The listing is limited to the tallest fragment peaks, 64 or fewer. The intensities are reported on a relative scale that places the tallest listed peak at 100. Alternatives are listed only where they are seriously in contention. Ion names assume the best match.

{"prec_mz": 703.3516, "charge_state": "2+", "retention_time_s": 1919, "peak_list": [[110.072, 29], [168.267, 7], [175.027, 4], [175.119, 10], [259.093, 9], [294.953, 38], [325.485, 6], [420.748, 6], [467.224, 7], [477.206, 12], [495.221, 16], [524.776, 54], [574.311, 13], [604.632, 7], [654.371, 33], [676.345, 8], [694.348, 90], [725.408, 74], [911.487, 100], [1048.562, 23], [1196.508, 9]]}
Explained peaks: 175.119 is y(1); 654.371 is y(5); 725.408 is y(6); 911.487 is y(7); 524.776 is y(8)^2; 574.311 is y(9)^2; 259.093 is b(2); 495.221 is b(4); 477.206 is b(4)-18; 467.224 is a(4); 694.348 is precursor-18^2; 110.072 is H immonium
Sequence: EEVHWATHQLR, 99%
Modifications: none | Explained intensity: 81% | Species: Homo sapiens | Precursor neutral mass: 1404.689 Da

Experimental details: This one is from Homo sapiens. Digestion was done with trypsin. Acquired with HCD fragmentation.